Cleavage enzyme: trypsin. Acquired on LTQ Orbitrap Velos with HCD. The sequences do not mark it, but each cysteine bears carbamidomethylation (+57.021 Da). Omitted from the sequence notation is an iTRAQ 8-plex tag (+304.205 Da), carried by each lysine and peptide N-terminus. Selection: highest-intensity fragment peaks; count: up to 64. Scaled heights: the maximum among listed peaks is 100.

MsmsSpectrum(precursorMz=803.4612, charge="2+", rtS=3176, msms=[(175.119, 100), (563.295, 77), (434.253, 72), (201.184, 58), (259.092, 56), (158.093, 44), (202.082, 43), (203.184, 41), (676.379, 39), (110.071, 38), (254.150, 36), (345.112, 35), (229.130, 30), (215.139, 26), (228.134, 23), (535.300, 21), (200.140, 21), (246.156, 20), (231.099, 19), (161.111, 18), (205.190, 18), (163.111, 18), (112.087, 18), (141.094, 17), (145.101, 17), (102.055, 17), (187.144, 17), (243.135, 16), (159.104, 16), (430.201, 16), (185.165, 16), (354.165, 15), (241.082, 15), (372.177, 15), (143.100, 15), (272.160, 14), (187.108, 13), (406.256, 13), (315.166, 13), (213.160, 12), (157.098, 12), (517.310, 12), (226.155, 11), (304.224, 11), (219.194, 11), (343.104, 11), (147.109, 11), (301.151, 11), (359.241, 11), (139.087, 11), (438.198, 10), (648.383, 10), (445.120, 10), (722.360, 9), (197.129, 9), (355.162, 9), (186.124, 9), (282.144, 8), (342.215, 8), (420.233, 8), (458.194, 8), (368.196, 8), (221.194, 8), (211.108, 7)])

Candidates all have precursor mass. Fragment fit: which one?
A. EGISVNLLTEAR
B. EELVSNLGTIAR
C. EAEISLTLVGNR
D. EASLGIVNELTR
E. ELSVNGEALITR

B. b and y ions that find a matching peak: 3 for A, 7 for B, 2 for C, 2 for D and 2 for E.

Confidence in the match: high, 99%
Fragment ions: 175.119 (y1), 563.295 (b2), 434.253 (b1), 158.093 (y1-NH3), 676.379 (b3), 254.150 (internal LGT-H2O), 229.130 (y2-NH3), 535.300 (a2), 246.156 (y2), 112.087 (imm. R-NH3), 102.055 (imm. E), 272.160 (internal LGT), 406.256 (a1), 315.166 (internal SNL), 517.310 (y5), 301.151 (internal VSN), 359.241 (y3), 648.383 (a3), 342.215 (y3-NH3)